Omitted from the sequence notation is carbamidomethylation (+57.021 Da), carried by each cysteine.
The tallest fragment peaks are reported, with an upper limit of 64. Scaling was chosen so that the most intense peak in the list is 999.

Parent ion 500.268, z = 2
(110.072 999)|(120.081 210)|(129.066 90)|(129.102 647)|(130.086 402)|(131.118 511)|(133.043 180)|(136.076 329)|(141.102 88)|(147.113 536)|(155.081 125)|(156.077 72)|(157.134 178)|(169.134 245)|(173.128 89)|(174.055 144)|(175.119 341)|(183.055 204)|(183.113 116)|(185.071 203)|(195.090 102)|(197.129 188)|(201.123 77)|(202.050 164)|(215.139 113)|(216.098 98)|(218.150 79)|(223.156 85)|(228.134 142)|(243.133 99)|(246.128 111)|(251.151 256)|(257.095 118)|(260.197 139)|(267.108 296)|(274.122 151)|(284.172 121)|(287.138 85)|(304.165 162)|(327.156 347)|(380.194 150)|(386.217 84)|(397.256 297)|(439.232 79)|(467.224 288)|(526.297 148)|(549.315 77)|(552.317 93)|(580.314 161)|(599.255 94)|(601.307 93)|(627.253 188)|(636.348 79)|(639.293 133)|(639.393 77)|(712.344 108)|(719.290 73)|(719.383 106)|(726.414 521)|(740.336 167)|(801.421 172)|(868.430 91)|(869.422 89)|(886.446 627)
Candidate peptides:
  ICSLEHLK	confident, 99%
Formula: C43H74N12O13S
Monoisotopic mass: 998.5219 Da
Precursor neutral mass: 998.521 Da
Order not shown by the fragments: S3-L4
Peak annotations:
  110.072 Imm-H
  129.102 y1-18
  130.086 y1-17
  133.043 Imm-C(cam)
  147.113 y1
  246.128 a2
  260.197 y2
  274.122 b2
  380.194 LEH internal
  397.256 y3
  467.224 SLEH internal
  526.297 y4
  712.344 a6
  726.414 y6
  740.336 b6
  868.430 y7-18
  869.422 y7-17
  886.446 y7

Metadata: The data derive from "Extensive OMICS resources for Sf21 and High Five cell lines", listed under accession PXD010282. Organisms in this study: Spodoptera frugiperda and Trichoplusia ni. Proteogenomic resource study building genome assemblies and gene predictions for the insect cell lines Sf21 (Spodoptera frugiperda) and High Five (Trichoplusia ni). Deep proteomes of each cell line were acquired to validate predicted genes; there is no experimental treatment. Recorded for this sample: strain: Sf21; material: cells; extract: tryptic peptides, high pH reversed-phase prefractionated; method: MaxQuant Andromeda peak list, HCD FTMS. Digestion protease: trypsin. Note that fragments of known charge are reported as if singly charged.